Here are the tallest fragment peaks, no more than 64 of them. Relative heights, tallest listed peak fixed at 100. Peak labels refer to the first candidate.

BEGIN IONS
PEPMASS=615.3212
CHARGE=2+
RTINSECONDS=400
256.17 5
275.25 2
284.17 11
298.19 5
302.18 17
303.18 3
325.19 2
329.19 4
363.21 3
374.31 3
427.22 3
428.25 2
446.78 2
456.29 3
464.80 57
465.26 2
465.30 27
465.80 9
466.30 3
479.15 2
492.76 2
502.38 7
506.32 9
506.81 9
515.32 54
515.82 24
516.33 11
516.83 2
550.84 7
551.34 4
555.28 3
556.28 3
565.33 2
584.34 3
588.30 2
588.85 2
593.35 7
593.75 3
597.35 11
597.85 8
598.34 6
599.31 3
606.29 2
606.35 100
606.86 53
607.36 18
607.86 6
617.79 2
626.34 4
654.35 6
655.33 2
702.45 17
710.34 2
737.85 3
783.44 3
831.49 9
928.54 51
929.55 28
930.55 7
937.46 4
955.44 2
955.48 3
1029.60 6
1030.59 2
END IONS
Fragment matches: 275.25: y2 +KK | 374.31: y3 +V | 502.38: y4 +Q | 702.45: y6 +AE | 831.49: y7 +E | 928.54: y8 +P | 464.80: y8++ | 1029.60: y9 +T | 515.32: y9++ | 550.84: y10++ +A | 302.18: b3 +EAT | 599.31: b6 +PEA | 955.48: b9 +EQV | 506.32: y9-H2O++ | 284.17: b3-H2O | 710.34: b7-H2O | 937.46: b9-H2O | 606.35: prec-H2O++ | 929.55: y8 iso1 | 1030.59: y9 iso1
Sequences that fit: {"EATPEAEQVKK": "confident"}
Monoisotopic mass: 1228.6299 Da
Share of listed intensity explained: 58%
Bonds covered: 9 of 10
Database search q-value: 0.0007
Source protein: Protein ZEO1 (ZEO1, Q08245)
Location: 47-57
Order not fixed by the main ion series: none

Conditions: The biological source of the sample is Saccharomyces cerevisiae. Experimental condition: strain: BY4741; material: isolated vacuoles; genotype: vps35 deletion; time: stationary phase. Protease: trypsin. Fragment masses are of low resolution, good to about 0.5 m/z.